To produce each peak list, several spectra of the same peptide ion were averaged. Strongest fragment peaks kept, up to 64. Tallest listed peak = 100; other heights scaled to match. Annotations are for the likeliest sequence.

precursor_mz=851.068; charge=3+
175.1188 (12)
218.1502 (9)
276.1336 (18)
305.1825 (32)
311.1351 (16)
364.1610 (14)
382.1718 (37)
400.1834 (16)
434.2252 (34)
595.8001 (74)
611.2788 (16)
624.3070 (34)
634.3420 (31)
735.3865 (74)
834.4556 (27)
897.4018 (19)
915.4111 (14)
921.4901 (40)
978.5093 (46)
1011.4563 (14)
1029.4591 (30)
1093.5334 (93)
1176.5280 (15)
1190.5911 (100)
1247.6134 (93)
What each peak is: 1190.5911 -> y12; 1093.5334 -> y11; 1247.6134 -> y13; 735.3865 -> y7; 595.8001 -> y12^2; 978.5093 -> y10; 921.4901 -> y9; 382.1718 -> b5-18; 624.3070 -> y13^2; 434.2252 -> y4; 305.1825 -> y3; 634.3420 -> y6; 1029.4591 -> b12; 834.4556 -> y8; 897.4018 -> b10-18; 276.1336 -> int. FQ; 400.1834 -> b5; 611.2788 -> b7-18; 311.1351 -> b4-18; 1176.5280 -> b13; 1011.4563 -> b12-18; 915.4111 -> b10; 218.1502 -> y2
Leading candidate: SGPSATQSQAGGFQGPN(deam)GSVTTVESAK [0.99]
Share of listed intensity explained: 97%
Bonds covered: 15 of 26
Organism: Escherichia coli

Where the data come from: Organism: Escherichia coli. The spectra were recorded with HCD fragmentation.